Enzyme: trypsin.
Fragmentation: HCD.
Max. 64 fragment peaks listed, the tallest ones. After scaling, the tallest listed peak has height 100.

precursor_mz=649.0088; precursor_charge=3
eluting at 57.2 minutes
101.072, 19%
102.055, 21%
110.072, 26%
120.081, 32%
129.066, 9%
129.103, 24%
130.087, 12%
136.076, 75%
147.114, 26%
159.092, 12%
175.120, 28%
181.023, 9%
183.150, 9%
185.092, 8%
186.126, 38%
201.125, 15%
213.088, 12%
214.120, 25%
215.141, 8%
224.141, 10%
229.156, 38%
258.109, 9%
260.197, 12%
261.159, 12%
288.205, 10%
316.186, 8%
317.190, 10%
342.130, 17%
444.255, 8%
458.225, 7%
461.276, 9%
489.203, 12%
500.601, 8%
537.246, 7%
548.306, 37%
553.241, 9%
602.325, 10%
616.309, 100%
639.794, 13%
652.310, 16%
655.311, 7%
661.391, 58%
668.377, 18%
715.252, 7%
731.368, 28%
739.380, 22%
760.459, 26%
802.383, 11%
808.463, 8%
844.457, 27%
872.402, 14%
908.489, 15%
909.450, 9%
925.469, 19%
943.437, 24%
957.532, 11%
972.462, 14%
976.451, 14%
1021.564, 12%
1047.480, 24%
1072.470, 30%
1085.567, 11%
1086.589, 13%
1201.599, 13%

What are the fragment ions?
147.114: y1+ +K
260.197: y2+ +L
461.276: y4+ +NS
548.306: y5+ +S
661.391: y6+ +I
760.459: y7+ +V
553.241: b5+
652.310: b6+ +V
872.402: b8+ +YG
943.437: b9+ +A
1072.470: b10+ +E
129.103: y1-H2O+
130.087: y1-NH3+
444.255: y4-NH3+
258.109: int(GAE)
102.055: E immonium
110.072: H immonium
136.076: Y immonium

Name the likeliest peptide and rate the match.
VSHNDVYGAELVISNSLK (firm, 99%)

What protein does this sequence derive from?
Protein PET111, mitochondrial (PET111, P08468), residues 528 to 545.

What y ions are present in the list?
y1, y2, y4, y5, y6 and y7.

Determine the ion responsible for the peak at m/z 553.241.
At m/z 553.241: b5+, corresponding to the first 5 residues (VSHND), charge 1+.